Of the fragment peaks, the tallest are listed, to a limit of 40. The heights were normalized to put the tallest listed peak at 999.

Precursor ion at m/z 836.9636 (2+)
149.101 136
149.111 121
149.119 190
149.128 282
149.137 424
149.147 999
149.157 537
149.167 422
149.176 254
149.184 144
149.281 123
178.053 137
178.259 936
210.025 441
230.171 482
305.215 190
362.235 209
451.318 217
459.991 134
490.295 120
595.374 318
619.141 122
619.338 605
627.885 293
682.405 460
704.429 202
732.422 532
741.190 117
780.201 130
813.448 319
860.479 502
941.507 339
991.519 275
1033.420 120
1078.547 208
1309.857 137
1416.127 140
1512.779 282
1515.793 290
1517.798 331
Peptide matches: {"[TMTpro]-GQEIQMSGSK[TMTpro]": 0.99}
PTMs: a TMTpro tag on the N-terminus and a TMTpro tag on K10
Calculated monoisotopic mass: 1671.9111 Da
Precursor error: +0.9 ppm
Matched intensity: 37%
From protein: Myosin-binding protein C, cardiac-type (Mybpc3, O70468)
Observed mass: 1671.913 Da
Peptide ends: one end was not made by the enzyme
Interpreted peaks: 305.215 intact tag | 362.235 b1 | 451.318 y1 | 490.295 b2 | 595.374 y3 | 619.338 b3 | 682.405 y4 | 704.429 a4 | 732.422 b4 | 813.448 y5 | 860.479 b5 | 941.507 y6 | 991.519 b6 | 1078.547 b7

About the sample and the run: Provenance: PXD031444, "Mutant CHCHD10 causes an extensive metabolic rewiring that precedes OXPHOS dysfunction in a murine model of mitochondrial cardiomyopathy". In terms of species, the sample is from Mus musculus. Sample conditions: material: heart. The protein sample was treated with trypsin for digestion. How were the spectra acquired? On Orbitrap Fusion Lumos, using HCD.